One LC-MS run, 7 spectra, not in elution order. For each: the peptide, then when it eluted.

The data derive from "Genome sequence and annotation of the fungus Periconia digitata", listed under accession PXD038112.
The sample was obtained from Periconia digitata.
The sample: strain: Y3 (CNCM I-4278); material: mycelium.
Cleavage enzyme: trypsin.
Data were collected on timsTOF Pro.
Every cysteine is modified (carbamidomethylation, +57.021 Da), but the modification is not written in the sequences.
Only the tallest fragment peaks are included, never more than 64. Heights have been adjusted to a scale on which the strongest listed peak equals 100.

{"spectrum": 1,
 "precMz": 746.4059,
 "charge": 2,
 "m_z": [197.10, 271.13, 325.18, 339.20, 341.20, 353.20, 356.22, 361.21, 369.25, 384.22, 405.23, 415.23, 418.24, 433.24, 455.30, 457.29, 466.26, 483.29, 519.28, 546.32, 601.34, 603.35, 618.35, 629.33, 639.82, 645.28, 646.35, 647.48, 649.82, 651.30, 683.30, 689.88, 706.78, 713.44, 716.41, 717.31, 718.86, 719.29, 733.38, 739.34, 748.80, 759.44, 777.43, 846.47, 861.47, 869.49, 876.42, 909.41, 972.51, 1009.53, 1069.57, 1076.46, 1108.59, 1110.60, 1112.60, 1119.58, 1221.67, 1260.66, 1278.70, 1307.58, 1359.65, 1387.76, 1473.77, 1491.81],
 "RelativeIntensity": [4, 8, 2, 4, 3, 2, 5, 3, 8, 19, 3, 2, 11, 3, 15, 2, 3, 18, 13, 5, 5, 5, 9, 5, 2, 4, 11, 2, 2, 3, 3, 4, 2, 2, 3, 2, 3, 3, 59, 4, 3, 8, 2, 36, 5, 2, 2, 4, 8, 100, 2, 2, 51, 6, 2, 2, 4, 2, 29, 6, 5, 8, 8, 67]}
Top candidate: NVGLVYIDVTGVSR - near certain
Peak assignments: [(271.13, "b3"), (356.22, "a4"), (361.21, "y3"), (384.22, "b4"), (415.23, "y8-NH3++"), (418.24, "y4"), (433.24, "int GLVY"), (455.30, "a5"), (466.26, "b5-NH3"), (483.29, "b5"), (519.28, "y5"), (601.34, "y6-NH3"), (618.35, "y6"), (629.33, "b6-NH3"), (646.35, "b6"), (733.38, "y7"), (759.44, "b7"), (846.47, "y8"), (1009.53, "y9"), (1108.59, "y10"), (1221.67, "y11"), (1278.70, "y12"), (1491.81, "precursor")]
tR = 34.5 min

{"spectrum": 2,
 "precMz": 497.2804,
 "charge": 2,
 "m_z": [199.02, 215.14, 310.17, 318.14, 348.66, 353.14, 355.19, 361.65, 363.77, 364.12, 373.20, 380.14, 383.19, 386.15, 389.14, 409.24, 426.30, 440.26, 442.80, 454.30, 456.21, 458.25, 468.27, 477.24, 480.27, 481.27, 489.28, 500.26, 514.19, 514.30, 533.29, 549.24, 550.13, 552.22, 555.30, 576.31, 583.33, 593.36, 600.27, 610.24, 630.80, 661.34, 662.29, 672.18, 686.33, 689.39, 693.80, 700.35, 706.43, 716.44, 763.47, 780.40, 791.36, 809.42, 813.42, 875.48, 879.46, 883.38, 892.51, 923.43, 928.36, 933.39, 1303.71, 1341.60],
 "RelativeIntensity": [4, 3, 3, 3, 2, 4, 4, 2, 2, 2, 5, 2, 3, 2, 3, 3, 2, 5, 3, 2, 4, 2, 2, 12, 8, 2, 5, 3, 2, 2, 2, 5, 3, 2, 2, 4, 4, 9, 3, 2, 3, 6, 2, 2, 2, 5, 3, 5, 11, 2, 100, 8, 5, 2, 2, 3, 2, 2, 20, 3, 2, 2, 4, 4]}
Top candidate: TEGLLAVYK - near certain
Peak assignments: [(310.17, "y2"), (383.19, "b4-H2O"), (409.24, "y3"), (480.27, "y4"), (593.36, "y5"), (706.43, "y6"), (763.47, "y7"), (875.48, "y8-NH3"), (892.51, "y8")]
tR = 25.5 min

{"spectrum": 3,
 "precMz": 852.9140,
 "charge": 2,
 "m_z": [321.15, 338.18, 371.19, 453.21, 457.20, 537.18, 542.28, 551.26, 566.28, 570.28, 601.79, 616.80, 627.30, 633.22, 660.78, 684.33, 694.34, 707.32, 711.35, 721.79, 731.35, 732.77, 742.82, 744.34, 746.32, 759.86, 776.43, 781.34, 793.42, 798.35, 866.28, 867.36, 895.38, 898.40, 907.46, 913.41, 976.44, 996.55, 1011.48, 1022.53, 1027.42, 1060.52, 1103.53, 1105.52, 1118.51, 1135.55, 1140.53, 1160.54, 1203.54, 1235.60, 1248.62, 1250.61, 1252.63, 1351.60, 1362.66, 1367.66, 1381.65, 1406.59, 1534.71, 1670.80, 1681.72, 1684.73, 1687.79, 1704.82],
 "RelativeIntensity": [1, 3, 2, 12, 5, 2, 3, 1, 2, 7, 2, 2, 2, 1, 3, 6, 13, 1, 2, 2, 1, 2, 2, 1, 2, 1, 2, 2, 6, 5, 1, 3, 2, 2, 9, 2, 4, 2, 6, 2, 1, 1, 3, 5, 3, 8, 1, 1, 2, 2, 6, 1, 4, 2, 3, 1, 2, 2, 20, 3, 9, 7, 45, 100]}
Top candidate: GINGDINNNVQLDYR - near certain
Peak assignments: [(321.15, "y2-NH3"), (338.18, "y2"), (453.21, "y3"), (457.20, "b5"), (566.28, "y4"), (570.28, "b6"), (684.33, "b7"), (694.34, "y5"), (781.34, "b8-NH3"), (793.42, "y6"), (895.38, "b9-NH3"), (907.46, "y7"), (1011.48, "b10"), (1118.51, "y9-NH3"), (1135.55, "y9"), (1235.60, "b12-NH3"), (1248.62, "y10"), (1252.63, "b12"), (1367.66, "b13"), (1534.71, "y13"), (1704.82, "precursor")]
tR = 25.5 min

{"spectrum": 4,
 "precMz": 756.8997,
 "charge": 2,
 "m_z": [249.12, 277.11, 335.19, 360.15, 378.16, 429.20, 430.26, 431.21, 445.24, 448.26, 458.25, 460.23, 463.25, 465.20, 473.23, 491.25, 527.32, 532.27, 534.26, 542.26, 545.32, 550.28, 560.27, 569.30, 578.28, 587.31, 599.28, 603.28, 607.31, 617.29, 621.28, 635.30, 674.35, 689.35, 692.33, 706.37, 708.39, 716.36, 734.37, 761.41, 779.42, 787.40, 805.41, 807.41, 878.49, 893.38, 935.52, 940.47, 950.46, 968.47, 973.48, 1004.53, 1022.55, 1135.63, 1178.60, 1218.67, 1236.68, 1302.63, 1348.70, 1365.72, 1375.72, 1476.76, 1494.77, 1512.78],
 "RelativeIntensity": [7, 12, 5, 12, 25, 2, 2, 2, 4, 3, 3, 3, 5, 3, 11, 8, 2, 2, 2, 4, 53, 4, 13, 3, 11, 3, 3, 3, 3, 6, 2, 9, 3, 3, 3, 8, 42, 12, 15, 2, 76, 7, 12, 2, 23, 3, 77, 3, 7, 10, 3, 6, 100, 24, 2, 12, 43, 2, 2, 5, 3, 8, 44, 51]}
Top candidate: FETLSGVAYPITSK - near certain
Peak assignments: [(249.12, "a2"), (277.11, "b2"), (335.19, "y3"), (360.15, "b3-H2O"), (378.16, "b3"), (430.26, "y4-H2O"), (445.24, "int AYPI"), (463.25, "a4"), (473.23, "b4-H2O"), (491.25, "b4"), (527.32, "y5-H2O"), (545.32, "y5"), (550.28, "a5"), (560.27, "b5-H2O"), (578.28, "b5"), (607.31, "a6"), (617.29, "b6-H2O"), (635.30, "b6"), (706.37, "a7"), (708.39, "y6"), (716.36, "b7-H2O"), (734.37, "b7"), (761.41, "y7-H2O"), (779.42, "y7"), (787.40, "b8-H2O"), (805.41, "b8"), (878.49, "y8"), (935.52, "y9"), (940.47, "a9"), (950.46, "b9-H2O"), (968.47, "b9"), (1004.53, "y10-H2O"), (1022.55, "y10"), (1135.63, "y11"), (1178.60, "b11"), (1218.67, "y12-H2O"), (1236.68, "y12"), (1348.70, "y13-NH3"), (1365.72, "y13"), (1512.78, "precursor")]
tR = 30.7 min

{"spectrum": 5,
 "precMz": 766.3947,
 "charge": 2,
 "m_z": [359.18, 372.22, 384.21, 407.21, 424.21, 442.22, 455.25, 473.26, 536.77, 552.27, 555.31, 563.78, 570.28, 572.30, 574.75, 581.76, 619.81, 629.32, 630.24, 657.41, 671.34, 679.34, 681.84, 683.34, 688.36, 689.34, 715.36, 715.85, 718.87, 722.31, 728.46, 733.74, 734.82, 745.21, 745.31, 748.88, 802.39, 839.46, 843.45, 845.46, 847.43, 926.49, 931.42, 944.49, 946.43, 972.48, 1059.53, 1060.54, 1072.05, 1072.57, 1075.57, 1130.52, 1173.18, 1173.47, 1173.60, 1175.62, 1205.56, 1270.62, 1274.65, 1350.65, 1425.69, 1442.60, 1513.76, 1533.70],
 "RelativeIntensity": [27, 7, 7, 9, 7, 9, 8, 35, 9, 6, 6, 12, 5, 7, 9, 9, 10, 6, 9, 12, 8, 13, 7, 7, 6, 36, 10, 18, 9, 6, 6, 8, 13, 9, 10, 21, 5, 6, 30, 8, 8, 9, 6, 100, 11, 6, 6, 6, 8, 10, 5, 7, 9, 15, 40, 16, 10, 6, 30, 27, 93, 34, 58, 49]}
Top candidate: ASVTTQTDAAITQPK - near certain
Peak assignments: [(359.18, "b4"), (372.22, "y3"), (442.22, "b5-H2O"), (455.25, "y4-H2O"), (473.26, "y4"), (536.77, "y10++"), (570.28, "b6-H2O"), (629.32, "y12-NH3++"), (671.34, "b7-H2O"), (689.34, "b7"), (843.45, "y8"), (926.49, "y9-H2O"), (944.49, "y9"), (946.43, "b10"), (1059.53, "b11"), (1060.54, "b11 iso1"), (1072.57, "y10"), (1173.60, "y11"), (1270.62, "b13-H2O"), (1274.65, "y12")]
tR = 15.1 min

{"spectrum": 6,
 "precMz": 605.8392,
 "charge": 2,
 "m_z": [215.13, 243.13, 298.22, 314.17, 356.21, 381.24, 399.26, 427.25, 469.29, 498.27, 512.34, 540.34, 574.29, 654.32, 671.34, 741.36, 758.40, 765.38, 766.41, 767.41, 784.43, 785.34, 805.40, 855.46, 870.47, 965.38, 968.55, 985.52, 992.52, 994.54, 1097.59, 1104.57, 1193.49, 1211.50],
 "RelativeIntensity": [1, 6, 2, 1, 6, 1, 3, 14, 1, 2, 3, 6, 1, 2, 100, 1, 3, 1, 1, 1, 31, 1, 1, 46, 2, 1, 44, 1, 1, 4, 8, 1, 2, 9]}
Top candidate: IEIALPNEVGR - near certain
Peak assignments: [(215.13, "a2"), (243.13, "b2"), (314.17, "int EIA"), (356.21, "b3"), (399.26, "a4"), (427.25, "b4"), (512.34, "a5"), (540.34, "b5"), (574.29, "y5"), (654.32, "y6-NH3"), (671.34, "y6"), (766.41, "y7-H2O"), (784.43, "y7"), (855.46, "y8"), (968.55, "y9"), (1097.59, "y10")]
tR = 30.1 min

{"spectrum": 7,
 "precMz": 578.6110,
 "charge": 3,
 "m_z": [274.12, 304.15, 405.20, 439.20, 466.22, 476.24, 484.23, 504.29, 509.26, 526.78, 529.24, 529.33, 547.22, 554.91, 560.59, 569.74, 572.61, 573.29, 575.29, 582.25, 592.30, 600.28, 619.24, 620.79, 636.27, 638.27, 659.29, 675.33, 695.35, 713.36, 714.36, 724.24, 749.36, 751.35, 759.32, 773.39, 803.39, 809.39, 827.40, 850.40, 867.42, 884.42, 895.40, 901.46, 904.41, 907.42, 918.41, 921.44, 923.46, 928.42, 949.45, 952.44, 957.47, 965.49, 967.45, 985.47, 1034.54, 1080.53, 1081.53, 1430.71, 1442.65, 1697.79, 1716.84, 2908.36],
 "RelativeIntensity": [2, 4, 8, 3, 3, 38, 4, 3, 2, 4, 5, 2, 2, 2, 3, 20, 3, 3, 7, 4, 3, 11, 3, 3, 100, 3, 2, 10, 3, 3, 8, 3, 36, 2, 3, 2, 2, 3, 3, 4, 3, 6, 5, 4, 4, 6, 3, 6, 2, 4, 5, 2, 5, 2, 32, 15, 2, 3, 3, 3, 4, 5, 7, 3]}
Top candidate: EYVHALNGTLCATER - near certain
Peak assignments: [(274.12, "int LC"), (304.15, "y2"), (405.20, "y3"), (476.24, "y4"), (484.23, "b9-H2O++"), (529.24, "b4"), (572.61, "precursor-H2O+++"), (600.28, "b5"), (619.24, "y5-NH3"), (620.79, "b11-H2O++"), (636.27, "y5"), (695.35, "b6-H2O"), (713.36, "b6"), (749.36, "y6"), (809.39, "b7-H2O"), (827.40, "b7"), (850.40, "y7"), (884.42, "b8"), (907.42, "y8"), (957.47, "a9"), (967.45, "b9-H2O"), (985.47, "b9"), (1080.53, "b10-H2O"), (1081.53, "b10-NH3")]
tR = 20.3 min